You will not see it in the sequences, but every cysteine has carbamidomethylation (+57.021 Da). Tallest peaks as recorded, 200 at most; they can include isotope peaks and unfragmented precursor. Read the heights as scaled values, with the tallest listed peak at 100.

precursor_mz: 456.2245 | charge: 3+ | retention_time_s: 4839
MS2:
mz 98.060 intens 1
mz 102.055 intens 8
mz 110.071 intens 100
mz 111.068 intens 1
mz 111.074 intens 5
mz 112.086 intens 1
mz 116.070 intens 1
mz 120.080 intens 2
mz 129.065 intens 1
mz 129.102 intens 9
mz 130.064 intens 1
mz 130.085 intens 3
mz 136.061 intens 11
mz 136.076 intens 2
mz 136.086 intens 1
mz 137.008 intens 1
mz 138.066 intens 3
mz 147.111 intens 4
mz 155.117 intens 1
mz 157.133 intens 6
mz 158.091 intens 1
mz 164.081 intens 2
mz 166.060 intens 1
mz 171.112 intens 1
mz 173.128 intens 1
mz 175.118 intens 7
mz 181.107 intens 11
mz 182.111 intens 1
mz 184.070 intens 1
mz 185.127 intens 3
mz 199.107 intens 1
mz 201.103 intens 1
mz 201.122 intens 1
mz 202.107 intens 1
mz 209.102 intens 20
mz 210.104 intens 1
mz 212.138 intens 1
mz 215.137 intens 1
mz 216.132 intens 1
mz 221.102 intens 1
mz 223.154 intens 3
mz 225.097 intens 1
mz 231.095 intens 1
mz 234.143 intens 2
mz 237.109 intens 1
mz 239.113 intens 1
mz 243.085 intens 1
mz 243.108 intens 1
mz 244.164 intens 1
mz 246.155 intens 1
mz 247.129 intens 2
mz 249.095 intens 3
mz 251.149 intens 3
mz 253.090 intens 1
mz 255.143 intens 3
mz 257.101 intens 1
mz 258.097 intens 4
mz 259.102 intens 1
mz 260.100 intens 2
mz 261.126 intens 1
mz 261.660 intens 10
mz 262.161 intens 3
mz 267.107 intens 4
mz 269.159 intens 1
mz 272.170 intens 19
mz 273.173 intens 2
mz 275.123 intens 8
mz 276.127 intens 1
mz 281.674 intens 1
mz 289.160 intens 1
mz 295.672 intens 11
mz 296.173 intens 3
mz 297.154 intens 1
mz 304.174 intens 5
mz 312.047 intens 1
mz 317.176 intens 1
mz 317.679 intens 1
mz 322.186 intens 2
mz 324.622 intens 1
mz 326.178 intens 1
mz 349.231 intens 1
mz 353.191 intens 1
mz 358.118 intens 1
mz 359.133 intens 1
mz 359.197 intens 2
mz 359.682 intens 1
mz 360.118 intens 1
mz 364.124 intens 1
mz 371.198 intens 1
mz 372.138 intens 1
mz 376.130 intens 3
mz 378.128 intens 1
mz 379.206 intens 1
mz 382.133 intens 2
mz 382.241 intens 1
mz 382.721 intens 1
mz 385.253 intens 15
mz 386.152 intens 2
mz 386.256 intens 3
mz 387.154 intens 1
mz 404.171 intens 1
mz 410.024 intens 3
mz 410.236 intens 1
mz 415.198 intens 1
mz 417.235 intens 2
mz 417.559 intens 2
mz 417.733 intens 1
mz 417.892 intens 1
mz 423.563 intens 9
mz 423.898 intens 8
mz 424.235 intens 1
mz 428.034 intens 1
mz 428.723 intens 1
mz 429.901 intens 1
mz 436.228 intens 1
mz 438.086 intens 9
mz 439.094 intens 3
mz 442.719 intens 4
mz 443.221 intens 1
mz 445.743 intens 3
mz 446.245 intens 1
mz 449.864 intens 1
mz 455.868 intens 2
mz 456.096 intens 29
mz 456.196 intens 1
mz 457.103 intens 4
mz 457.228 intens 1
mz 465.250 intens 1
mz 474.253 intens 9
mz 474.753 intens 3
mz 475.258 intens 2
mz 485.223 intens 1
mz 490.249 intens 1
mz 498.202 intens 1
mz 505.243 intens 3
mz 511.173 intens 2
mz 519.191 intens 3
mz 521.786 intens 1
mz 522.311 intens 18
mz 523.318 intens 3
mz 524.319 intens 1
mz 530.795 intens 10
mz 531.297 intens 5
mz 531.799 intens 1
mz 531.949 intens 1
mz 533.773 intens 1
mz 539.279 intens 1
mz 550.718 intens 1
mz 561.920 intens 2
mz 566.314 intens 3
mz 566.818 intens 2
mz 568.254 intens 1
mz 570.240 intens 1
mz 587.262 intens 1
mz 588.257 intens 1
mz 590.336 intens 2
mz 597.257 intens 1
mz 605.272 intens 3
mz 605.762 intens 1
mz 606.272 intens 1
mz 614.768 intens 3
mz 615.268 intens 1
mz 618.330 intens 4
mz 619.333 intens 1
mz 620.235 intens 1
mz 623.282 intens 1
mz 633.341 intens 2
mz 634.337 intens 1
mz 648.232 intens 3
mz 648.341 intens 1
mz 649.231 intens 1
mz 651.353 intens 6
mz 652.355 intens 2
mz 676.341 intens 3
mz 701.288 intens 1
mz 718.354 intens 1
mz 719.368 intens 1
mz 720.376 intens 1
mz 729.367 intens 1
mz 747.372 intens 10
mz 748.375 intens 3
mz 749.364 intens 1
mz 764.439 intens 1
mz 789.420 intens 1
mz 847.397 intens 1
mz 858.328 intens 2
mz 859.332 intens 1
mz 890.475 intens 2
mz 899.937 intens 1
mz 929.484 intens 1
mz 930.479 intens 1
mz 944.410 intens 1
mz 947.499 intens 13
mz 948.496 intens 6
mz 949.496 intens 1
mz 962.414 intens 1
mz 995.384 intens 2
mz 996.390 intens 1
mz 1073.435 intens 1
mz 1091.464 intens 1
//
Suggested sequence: HALGGS(ph)LEHLPR
ID confidence: confident
Chemical formula: C56H92N19O19P; Precursor mass error: -2.8 ppm; Matched intensity: 63%; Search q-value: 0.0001; Measured neutral mass: 1365.652 Da; Stretches of unproven order: H1-A2
Peak identities: 102.055 is imm(E), 110.071 is imm(H), 111.074 is imm(H) iso1, 112.086 is imm(R-NH3), 157.133 is int AL-CO, 158.091 is y1-NH3, 171.112 is int LG, 175.118 is y1, 181.107 is a2, 182.111 is a2 iso1, 185.127 is int AL, 209.102 is b2, 210.104 is b2 iso1, 223.154 is int HL-CO, 239.113 is int EH-CO, 249.095 is int EH-H2O, 251.149 is int HL, 255.143 is y2-NH3, 261.660 is y4++, 262.161 is y4++ iso1, 267.107 is int EH, 272.170 is y2, 273.173 is y2 iso1, 304.174 is b3-H2O, 317.176 is y5-H2O++, 317.679 is y5-H2O++ iso1, 322.186 is b3, 326.178 is y5++, 379.206 is b4, 382.721 is y6++, 385.253 is y3, 386.256 is y3 iso1, 417.235 is y7-H3PO4++, 417.733 is y7-H3PO4++ iso1, 423.563 is parent-H3PO4+++, 423.898 is parent-H3PO4+++ iso1, 424.235 is parent-H3PO4+++ iso2, 436.228 is b5, 442.719 is b9-H3PO4++, 443.221 is b9-H3PO4++ iso1, 445.743 is y8-H3PO4++, 446.245 is y8-H3PO4++ iso1, 474.253 is y9-H3PO4++, 474.753 is y9-H3PO4++ iso1, 475.258 is y9-H3PO4++ iso2, 505.243 is b6-H3PO4, 522.311 is y4, 523.318 is y4 iso1, 524.319 is y4 iso2, 530.795 is y10-H3PO4++, 531.297 is y10-H3PO4++ iso1, 531.799 is y10-H3PO4++ iso2, 566.314 is y11-H3PO4++, 566.818 is y11-H3PO4++ iso1, 618.330 is b7-H3PO4, 619.333 is b7-H3PO4 iso1, 633.341 is y5-H2O, 651.353 is y5, 652.355 is y5 iso1, 747.372 is b8-H3PO4, 748.375 is b8-H3PO4 iso1, 764.439 is y6, 890.475 is y8-H3PO4, 947.499 is y9-H3PO4, 948.496 is y9-H3PO4 iso1, 949.496 is y9-H3PO4 iso2

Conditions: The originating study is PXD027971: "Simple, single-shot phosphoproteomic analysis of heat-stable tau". The study's record names Macaca mulatta and Rattus norvegicus. The protease used was trypsin. Acquired on Q Exactive.